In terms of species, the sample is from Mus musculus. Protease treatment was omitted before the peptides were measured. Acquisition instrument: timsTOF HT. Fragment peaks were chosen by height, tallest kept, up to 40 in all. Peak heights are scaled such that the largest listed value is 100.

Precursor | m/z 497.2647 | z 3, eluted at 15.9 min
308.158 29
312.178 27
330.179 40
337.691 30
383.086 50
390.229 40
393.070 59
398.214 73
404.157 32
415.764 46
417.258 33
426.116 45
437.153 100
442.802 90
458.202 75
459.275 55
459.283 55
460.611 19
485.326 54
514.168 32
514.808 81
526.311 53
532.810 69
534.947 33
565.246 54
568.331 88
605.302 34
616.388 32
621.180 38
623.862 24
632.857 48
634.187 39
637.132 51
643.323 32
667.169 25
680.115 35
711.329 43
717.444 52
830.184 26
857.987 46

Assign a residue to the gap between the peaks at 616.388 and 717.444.
Delta = 101.056; match: threonine (T) (residue mass 101.048).

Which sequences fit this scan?
* [Gln->pyro-Glu]-QNEAFSLTAKGKGR [secure]

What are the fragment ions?
415.76 → y8++
417.26 → y4
459.28 → y9++
532.81 → y10++
568.33 → y11++
616.39 → y6
632.86 → y12++
717.44 → y7

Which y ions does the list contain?
y4, y6, y7, y8, y9, y10, y11 and y12.

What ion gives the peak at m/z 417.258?
m/z 417.258 is labelled y4, which refers to the last 4 residues (GKGR), charge 1+.

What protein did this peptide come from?
Complement C3 (C3, P01027), residues 1326 to 1339.